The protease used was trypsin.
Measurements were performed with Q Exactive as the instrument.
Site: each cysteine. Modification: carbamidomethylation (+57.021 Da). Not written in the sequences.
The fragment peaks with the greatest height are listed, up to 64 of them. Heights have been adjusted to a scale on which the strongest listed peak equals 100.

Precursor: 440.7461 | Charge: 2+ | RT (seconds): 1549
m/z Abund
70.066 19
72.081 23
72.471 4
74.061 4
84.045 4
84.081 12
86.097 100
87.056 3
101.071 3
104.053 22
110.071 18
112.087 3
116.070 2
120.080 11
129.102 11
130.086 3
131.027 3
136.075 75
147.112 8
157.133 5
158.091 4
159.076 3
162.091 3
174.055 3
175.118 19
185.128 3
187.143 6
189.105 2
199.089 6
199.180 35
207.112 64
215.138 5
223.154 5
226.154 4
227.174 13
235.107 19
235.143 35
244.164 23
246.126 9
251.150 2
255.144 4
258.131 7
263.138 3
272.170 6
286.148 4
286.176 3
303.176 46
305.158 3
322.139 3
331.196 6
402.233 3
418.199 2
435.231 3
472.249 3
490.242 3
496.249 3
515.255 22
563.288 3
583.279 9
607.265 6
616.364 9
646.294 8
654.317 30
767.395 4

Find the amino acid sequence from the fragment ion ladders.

Given a precursor m/z of 440.7461 and a charge of 2+, the neutral mass equals 879.478 Da.

The y ladder begins at 19.018 (water plus a proton) and is read from the C-terminus:
y1 175.118: +156.100 = R
y(n) 496.249: +321.131 = a gap (residues unknown)
y(n) 583.279: +87.030 = S
y(n) 654.317: +71.038 = A
y(n) 767.395: +113.078 = L/I
Intact peptide (MH+) less the final y ion: 113.09 = L/I

These singly charged ions give only part of the sequence: LLAS<gap 321.131>R. L = Leu or Ile.

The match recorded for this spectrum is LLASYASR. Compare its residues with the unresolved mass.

Gap 321.131 -> YAS (321.132)
Whole peptide: calculated 879.481 Da, measured 879.478.

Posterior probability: 99%
Fragment ions: y1 175.118, y4 496.249, y5 583.279, y6 654.317, y7 767.395, b2 227.174, y1-NH3 158.091, a2 199.180, int ASY 322.139, imm L/I 86.097, imm R-NH3 112.087, imm Y 136.075